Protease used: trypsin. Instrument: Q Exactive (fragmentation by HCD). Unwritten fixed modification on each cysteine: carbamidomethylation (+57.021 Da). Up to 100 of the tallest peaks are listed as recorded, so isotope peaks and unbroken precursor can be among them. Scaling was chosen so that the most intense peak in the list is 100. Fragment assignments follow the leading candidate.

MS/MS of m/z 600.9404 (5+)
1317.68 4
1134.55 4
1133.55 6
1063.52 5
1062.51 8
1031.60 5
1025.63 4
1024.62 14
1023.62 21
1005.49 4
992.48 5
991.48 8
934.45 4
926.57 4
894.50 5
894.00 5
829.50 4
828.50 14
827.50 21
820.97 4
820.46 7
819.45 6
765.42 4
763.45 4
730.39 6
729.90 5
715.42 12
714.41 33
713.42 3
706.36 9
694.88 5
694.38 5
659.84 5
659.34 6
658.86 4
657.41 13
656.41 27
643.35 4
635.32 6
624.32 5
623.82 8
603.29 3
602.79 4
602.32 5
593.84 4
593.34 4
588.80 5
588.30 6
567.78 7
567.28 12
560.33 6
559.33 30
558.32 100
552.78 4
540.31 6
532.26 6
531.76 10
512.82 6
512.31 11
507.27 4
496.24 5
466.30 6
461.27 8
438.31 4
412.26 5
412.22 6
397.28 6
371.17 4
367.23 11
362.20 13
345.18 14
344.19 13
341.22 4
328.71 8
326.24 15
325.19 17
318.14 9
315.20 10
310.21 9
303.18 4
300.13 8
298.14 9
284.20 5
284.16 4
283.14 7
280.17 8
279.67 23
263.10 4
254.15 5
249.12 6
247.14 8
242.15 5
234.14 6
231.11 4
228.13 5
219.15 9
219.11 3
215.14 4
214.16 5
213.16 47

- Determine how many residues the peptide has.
  It has 32 residues.

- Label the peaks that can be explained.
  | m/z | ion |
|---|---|
| 234.14 | y2 |
| 362.20 | y3 |
| 461.27 | y4 |
| 558.32 | y5 |
| 279.67 | y5(2+) |
| 714.41 | y7 |
| 827.50 | y8 |
| 926.57 | y9 |
| 1023.62 | y10 |
| 512.31 | y10(2+) |
| 213.16 | b2 |
| 326.24 | b3 |
| 397.28 | b4 |
| 1031.60 | b12 |
| 593.34 | b14(2+) |
| 658.86 | b15(2+) |
| 694.38 | b16(2+) |
| 729.90 | b17(2+) |
| 765.42 | b18(2+) |
| 344.19 | y3-H2O |
| 345.18 | y3-NH3 |
| 540.31 | y5-H2O |
| 219.11 | int AF |
| 228.13 | int VQ |
| 231.11 | int FT-H2O |
| 242.15 | int IAG |
| 249.12 | int FT |
| 254.15 | int GVP |
| 310.21 | int IPV |
| 325.19 | int PVQ |
| 367.23 | int PVLG |
| 412.22 | int PVQS |
| 466.30 | int PVLGV |
| 214.16 | b2+i |
| 280.17 | y5(2+)+i |
| 512.82 | y10(2+)+i |
| 559.33 | y5+i |
| 560.33 | y5+2i |
| 593.84 | b14(2+)+i |
| 694.88 | b16(2+)+i |
| 715.42 | y7+i |
| 730.39 | b17(2+)+i |
| 828.50 | y8+i |
| 829.50 | y8+2i |
| 1024.62 | y10+i |
| 1025.63 | y10+2i |

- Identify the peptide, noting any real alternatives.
  VIIAGAGGAAHLPGMAAAFTSIPVLGVPVQSK
Certainty: almost certain, 99%

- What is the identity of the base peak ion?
  m/z: 558.32 | Ion: y5 | Description: the last 5 residues (PVQSK), charge 1+

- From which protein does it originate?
  N5-carboxyaminoimidazole ribonucleotide mutase (purE, B6EP27), residues 75 to 106.

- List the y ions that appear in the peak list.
  y2, y3, y4, y5, y7, y8, y9 and y10.

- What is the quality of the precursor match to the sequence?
  The m/z should be 600.9399 in theory, so the error is +0.9 ppm.